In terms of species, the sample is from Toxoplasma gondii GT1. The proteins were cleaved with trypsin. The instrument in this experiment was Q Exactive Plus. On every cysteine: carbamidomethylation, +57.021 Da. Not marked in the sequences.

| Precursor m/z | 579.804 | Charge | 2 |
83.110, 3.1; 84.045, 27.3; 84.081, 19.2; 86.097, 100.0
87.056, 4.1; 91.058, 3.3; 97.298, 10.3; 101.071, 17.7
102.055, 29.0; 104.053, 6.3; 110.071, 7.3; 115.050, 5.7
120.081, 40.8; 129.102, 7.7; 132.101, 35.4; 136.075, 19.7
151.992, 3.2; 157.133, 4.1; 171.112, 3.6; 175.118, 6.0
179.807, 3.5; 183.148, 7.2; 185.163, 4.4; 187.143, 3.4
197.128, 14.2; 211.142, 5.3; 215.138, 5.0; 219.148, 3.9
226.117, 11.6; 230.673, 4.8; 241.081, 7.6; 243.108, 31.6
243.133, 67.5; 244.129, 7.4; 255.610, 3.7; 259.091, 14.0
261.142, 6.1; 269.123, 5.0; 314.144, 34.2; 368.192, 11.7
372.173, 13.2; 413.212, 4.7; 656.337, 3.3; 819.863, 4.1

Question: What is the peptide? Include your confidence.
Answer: GGQAVGSVLEEL (prob. 99%)

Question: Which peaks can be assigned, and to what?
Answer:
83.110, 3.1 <?>; 84.045, 27.3 <imm(E-H2O)>; 84.081, 19.2 <?>; 86.097, 100.0 <imm(L/I)>
87.056, 4.1 <a2>; 91.058, 3.3 <?>; 97.298, 10.3 <?>; 101.071, 17.7 <imm(Q)>
102.055, 29.0 <imm(E)>; 104.053, 6.3 <?>; 110.071, 7.3 <?>; 115.050, 5.7 <b2>
120.081, 40.8 <?>; 129.102, 7.7 <?>; 132.101, 35.4 <y1>; 136.075, 19.7 <?>
151.992, 3.2 <?>; 157.133, 4.1 <?>; 171.112, 3.6 <int(AV)>; 175.118, 6.0 <?>
179.807, 3.5 <?>; 183.148, 7.2 <?>; 185.163, 4.4 <?>; 187.143, 3.4 <?>
197.128, 14.2 <?>; 211.142, 5.3 <?>; 215.138, 5.0 <?>; 219.148, 3.9 <?>
226.117, 11.6 <int(VGS-H2O)>; 230.673, 4.8 <?>; 241.081, 7.6 <int(EE-H2O)>; 243.108, 31.6 <b3>
243.133, 67.5 <y2-H2O>; 244.129, 7.4 <int(VGS)>; 255.610, 3.7 <?>; 259.091, 14.0 <int(EE)>
261.142, 6.1 <y2>; 269.123, 5.0 <?>; 314.144, 34.2 <b4>; 368.192, 11.7 <?>
372.173, 13.2 <y3-H2O>; 413.212, 4.7 <b5>; 656.337, 3.3 <b8>; 819.863, 4.1 <?>